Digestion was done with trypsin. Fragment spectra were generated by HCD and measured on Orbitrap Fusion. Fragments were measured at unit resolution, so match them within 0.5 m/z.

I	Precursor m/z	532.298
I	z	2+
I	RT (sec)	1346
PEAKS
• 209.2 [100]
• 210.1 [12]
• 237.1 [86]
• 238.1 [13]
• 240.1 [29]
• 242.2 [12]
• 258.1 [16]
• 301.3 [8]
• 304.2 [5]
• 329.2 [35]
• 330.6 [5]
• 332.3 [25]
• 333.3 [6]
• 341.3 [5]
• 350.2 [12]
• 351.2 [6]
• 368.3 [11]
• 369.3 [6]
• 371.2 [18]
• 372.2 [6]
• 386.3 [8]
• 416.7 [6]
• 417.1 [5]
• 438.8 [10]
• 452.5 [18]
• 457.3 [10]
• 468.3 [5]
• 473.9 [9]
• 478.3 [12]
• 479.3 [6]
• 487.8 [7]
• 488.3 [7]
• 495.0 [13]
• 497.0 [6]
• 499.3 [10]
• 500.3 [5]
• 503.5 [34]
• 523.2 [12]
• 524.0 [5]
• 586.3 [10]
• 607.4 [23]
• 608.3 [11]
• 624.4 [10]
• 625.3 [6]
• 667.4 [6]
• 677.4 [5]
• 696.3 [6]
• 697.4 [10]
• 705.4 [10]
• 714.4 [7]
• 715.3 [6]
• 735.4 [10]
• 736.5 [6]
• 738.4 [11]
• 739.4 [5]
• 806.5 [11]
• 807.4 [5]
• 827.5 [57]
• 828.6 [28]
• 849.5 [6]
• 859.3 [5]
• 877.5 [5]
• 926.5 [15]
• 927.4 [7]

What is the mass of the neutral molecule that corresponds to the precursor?
1062.581 Da; that is (m/z − 1.00728) times 2.

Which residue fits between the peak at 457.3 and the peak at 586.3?
Measured gap 129.0 versus residue mass 129.0: a match to glutamate (E).

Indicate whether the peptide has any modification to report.
Negative.

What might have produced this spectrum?
HVLQEKPAAA 0.99

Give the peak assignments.
mz,ion
329.2,y4
457.3,y5
586.3,y6
714.4,y7
827.5,y8
926.5,y9
237.1,b2
350.2,b3
478.3,b4
607.4,b5
735.4,b6
368.3,b6++
452.5,b8++
696.3,y7-H2O
697.4,y7-NH3
332.3,b3-H2O
209.2,a2
523.2,precursor-H2O++
608.3,b5 13C
828.6,y8 13C
927.4,y9 13C

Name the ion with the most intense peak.
m/z 209.2 is identified as a2, representing the first 2 residues (HV), charge 1+, minus CO.

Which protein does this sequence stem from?
NAD(P)-binding Rossmann-fold superfamily protein (At3g20790, A0A384L043), residues 103 to 112 (not unique: other genes encoding it, 2).

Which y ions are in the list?
y4, y5, y6, y7, y8 and y9.